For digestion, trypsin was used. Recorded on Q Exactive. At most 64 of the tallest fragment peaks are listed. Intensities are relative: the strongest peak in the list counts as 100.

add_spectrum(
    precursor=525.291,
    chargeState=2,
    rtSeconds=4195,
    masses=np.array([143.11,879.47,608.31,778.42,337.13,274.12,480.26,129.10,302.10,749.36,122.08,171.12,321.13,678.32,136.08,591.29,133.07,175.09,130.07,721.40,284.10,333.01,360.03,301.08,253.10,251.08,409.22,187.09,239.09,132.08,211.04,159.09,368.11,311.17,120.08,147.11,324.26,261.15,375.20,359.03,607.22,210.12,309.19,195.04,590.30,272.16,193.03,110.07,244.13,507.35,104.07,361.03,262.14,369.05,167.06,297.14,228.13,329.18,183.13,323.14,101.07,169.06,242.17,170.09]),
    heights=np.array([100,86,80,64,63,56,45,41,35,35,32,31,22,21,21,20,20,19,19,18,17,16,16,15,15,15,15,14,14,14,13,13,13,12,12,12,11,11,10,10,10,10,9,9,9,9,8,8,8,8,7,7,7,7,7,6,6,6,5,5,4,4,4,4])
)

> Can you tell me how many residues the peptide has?
10 residues long.

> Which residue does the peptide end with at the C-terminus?
R (arginine).

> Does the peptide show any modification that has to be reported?
No.

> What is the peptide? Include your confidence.
GITGIQAFSR
Probability: 99%

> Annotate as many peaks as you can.
ion	m/z
y8	879.47
y5	608.31
y7	778.42
y4	480.26
y5-NH3	591.29
y6	721.40
y3	409.22
b4-H2O	311.17
Imm-F	120.08
y5-H2O	590.30
b3	272.16
b4	329.18
Imm-Q	101.07

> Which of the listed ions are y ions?
y3, y4, y5, y6, y7 and y8.

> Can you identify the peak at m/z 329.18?
The ion b4 gives the peak at m/z 329.18; it corresponds to the first 4 residues (GITG), charge 1+.

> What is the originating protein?
glutaryl-CoA dehydrogenase (ETF) (GSPATT00023352001, A0E4G1), residues 403 to 412; it is shared, with other genes numbering 1.

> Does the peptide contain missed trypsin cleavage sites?
Zero.